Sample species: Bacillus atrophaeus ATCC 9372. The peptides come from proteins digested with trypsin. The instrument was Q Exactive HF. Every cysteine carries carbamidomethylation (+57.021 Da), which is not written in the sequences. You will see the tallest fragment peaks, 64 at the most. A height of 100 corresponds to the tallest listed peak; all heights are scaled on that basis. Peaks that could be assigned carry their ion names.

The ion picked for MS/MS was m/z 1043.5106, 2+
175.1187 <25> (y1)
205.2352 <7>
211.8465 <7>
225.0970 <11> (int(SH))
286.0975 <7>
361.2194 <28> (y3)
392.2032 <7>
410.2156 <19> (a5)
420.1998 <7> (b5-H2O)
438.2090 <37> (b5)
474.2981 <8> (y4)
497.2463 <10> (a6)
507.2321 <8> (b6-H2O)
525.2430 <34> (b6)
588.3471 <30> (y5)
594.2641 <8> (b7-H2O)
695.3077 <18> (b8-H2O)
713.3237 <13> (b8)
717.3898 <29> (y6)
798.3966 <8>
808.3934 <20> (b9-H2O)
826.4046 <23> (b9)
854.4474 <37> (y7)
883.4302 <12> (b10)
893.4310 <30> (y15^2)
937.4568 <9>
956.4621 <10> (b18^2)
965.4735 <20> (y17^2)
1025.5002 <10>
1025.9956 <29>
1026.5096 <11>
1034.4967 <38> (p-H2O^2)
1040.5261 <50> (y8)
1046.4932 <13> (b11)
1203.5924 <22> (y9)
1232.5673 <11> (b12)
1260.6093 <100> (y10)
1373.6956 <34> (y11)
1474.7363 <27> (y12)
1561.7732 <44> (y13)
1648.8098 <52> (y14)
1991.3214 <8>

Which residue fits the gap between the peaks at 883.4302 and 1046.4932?
The step is 163.0630; tyrosine (Y) has residue mass 163.0633 and matches it.

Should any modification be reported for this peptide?
No modifications to list.

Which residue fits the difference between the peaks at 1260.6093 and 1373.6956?
The gap is 113.0863, which matches leucine or isoleucine (L/I), residue mass 113.0841.

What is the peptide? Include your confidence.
{"GVGSHSSTIGYWHENISVR": "almost certain, 99%"}